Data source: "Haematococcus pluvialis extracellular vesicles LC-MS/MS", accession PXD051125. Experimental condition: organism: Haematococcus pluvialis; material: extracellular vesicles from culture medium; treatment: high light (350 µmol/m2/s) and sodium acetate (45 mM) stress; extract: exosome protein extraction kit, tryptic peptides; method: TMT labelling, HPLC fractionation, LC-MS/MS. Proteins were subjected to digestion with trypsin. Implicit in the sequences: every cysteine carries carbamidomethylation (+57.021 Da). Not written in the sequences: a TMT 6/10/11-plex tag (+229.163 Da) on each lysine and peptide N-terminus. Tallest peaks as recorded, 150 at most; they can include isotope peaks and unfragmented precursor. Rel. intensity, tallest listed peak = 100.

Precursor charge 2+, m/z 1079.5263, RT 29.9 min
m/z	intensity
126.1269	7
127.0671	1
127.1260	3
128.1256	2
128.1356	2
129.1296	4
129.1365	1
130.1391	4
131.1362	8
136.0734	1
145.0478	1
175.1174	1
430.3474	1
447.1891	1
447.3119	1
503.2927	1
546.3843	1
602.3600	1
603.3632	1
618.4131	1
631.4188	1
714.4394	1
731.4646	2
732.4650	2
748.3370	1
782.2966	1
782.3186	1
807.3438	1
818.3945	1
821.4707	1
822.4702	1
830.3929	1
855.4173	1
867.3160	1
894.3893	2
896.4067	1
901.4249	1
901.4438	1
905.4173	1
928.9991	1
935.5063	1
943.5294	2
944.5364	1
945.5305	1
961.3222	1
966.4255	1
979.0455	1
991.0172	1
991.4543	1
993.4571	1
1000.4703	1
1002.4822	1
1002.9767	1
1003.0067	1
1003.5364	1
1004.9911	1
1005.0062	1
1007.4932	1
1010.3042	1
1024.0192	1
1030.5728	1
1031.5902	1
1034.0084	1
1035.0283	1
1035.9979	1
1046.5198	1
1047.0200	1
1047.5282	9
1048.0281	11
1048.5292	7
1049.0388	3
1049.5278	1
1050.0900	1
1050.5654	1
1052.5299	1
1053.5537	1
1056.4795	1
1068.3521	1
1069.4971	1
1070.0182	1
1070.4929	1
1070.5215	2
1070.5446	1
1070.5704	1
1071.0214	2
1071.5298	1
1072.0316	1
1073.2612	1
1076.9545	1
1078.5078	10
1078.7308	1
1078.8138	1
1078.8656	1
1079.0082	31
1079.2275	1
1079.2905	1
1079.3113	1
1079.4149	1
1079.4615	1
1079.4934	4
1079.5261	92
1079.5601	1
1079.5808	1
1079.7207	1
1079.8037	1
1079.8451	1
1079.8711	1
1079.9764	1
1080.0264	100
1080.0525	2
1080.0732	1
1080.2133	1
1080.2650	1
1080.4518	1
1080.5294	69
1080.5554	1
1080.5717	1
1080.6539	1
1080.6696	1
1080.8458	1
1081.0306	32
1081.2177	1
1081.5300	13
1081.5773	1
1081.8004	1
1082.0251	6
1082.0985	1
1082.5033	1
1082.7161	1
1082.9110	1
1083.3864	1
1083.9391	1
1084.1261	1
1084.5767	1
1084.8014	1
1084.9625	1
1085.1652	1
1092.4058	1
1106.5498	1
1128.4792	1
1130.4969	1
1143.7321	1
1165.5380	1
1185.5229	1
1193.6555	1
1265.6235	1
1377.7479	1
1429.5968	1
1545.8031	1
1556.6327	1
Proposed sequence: DCM[Oxidation]ELAYSPDNAVAK [very strong, 99%]
Mods: oxidation on M3; Formula: C86[13C]8H150N20[15N]2O31S2; Error: -5.0 ppm; Observed mass: 2157.038 Da; Order not fixed by the main ion series: D1-E4, P9-D10, N11-A12, A14-K15
Identified fragments:
126.1269 reporter ion
127.1260 reporter ion
128.1256 reporter ion
128.1356 reporter ion
129.1296 reporter ion
129.1365 reporter ion
130.1391 reporter ion
131.1362 reporter ion
136.0734 imm(Y)
447.3119 y2
546.3843 y3
714.4394 y5-NH3
731.4646 y5
830.3929 b5-CH4SO
894.3893 b5
901.4249 b6-CH4SO
943.5294 y7
944.5364 y7 M+1
1030.5728 y8
1047.5282 prec-CH4SO^2+
1048.0281 prec-CH4SO^2+ M+1
1048.5292 prec-CH4SO^2+ M+2
1049.0388 prec-CH4SO^2+ M+3
1070.5215 prec-H2O^2+
1071.0214 prec-H2O^2+ M+1
1071.5298 prec-H2O^2+ M+2
1072.0316 prec-H2O^2+ M+3
1079.5261 prec^2+
1128.4792 b7
1193.6555 y9
1377.7479 y11